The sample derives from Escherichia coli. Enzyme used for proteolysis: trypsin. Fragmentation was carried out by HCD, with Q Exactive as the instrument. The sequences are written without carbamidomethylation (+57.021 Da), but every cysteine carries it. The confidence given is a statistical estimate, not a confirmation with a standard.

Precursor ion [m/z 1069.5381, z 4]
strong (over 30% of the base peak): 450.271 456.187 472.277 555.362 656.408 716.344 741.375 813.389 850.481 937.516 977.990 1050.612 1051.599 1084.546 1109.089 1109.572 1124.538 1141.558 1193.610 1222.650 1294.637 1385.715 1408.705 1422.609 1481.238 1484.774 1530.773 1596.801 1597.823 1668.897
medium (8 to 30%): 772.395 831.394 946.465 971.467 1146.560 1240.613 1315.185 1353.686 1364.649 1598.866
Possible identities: unassigned
Precursor neutral mass: 4274.123 Da